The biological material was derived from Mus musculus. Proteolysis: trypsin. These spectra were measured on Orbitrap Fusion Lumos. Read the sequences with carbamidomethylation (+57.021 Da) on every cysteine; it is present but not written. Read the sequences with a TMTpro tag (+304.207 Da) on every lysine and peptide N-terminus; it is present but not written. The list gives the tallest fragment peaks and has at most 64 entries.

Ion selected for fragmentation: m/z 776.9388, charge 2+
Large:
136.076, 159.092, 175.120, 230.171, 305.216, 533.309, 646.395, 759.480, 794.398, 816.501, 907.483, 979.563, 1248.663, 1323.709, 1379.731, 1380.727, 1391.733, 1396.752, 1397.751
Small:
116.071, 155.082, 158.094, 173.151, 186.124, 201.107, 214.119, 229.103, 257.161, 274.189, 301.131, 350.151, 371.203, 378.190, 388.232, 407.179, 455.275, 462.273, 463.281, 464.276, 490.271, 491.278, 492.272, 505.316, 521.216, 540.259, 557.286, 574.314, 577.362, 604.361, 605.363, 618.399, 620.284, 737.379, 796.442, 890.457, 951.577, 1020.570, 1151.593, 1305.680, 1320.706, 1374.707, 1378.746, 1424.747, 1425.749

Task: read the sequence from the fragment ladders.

With m/z 776.9388 and charge 2+, the precursor has a neutral mass of 1551.863 Da.

Starting from water plus a proton (19.018), the y series reads from the C-terminus:
y1 175.120: +156.102 = R
y2 274.189: +99.069 = V
y3 388.232: +114.043 = N
y4 574.314: +186.082 = W
y5 737.379: +163.065 = Y
y6 794.398: +57.019 = G
y7 907.483: +113.085 = L/I
y8 1020.570: +113.087 = L/I
Gap between the last y ion and the whole peptide (MH+): 532.30 = a gap that fits D + L/I, or E + V, or M + P, or N + N, after taking off the terminal +304.21 (order open)

b series, read from the N-terminus, beginning at a proton (1.007):
b2 533.309: +532.302 = a gap that fits D + L/I, or E + V, or M + P, or N + N, after taking off the terminal +304.21 (order open)
b3 646.395: +113.086 = L/I
b4 759.480: +113.085 = L/I
b5 816.501: +57.021 = G
b6 979.563: +163.062 = Y
b? 1378.746: +399.183 = an unread stretch
What remains between the final b ion and the whole peptide (MH+, less water)? 156.11 = R

These singly charged ions give only part of the sequence: [gap 532.302]LLGYWNVR. Each L may be isoleucine.

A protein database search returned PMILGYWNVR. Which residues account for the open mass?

Gap 532.302 -> [TMTpro]-PM (532.300)
Total: 1551.856 Da calculated, 1551.863 Da from the precursor.

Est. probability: 99%
Marked peaks: Imm-Y (136.076); y1-NH3 (158.094); Imm-W (159.092); y1 (175.120); y2-NH3 (257.161); y2 (274.189); cleaved tag (305.216); y3-NH3 (371.203); y3 (388.232); a2 (505.316); internal-GYWN (521.216); b2 (533.309); y4-NH3 (557.286); y4 (574.314); a3 (618.399); b3 (646.395); y5 (737.379); b4 (759.480); y6 (794.398); b5 (816.501); y7-NH3 (890.457); y7 (907.483); a6 (951.577); b6 (979.563); y8 (1020.570); b9 (1378.746)